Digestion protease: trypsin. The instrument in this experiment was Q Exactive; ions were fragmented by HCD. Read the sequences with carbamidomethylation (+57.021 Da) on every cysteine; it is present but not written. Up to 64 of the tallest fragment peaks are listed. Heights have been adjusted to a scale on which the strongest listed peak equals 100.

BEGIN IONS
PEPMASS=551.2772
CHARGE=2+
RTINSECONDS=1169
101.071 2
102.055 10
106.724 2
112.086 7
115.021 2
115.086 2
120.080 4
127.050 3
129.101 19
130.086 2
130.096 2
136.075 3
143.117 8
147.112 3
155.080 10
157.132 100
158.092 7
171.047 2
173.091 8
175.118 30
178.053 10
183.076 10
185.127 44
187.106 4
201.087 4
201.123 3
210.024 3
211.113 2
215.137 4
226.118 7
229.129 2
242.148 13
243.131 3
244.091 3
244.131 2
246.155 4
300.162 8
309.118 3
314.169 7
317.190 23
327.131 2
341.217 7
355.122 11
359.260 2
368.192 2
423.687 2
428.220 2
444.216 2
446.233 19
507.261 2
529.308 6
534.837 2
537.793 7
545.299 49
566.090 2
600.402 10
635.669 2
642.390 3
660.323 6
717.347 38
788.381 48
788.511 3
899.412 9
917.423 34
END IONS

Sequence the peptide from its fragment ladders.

The precursor, m/z 551.2772 with charge state 2+, has neutral mass 1100.540 Da.

Here is the y series, read from the C-terminus and starting from water plus a proton (19.018):
y1 175.118: +156.100 = R
y2 246.155: +71.037 = A
y3 317.190: +71.035 = A
y4 446.233: +129.043 = E
y5 545.299: +99.066 = V
y6 660.323: +115.024 = D
y7 717.347: +57.024 = G
y8 788.381: +71.034 = A
y9 917.423: +129.042 = E
What remains between the final y ion and the whole peptide (MH+)? 184.12 = tentatively A + L/I, order unknown

For the b series, read from the N-terminus and start from a proton (1.007):
b2 185.127: +184.120 = tentatively A + L/I, order unknown
b3 314.169: +129.042 = E

These singly charged ions give only part of the sequence: <gap 184.120>EAGDVEAAR.

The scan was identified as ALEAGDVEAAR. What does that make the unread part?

- AL: calculated 184.121, observed 184.120
Calculated mass 1100.546 Da; observed 1100.540 Da.

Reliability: 99%
Explained peaks: a2 at 157.132, y5 at 545.299, y8 at 788.381, b2 at 185.127, y7 at 717.347, y9 at 917.423, y1 at 175.118, y3 at 317.190, y4 at 446.233, E immonium at 102.055, int(EA-H2O) at 183.076, y9-H2O at 899.412, y3-NH3 at 300.162, int(EA-CO) at 173.091, R-NH3 immonium at 112.086, y1-NH3 at 158.092, b3 at 314.169, y6 at 660.323, int(LE-CO) at 215.137, y2 at 246.155, int(EA) at 201.087, int(LE) at 243.131, int(AGD) at 244.091, y2-NH3 at 229.129, y4-H2O at 428.220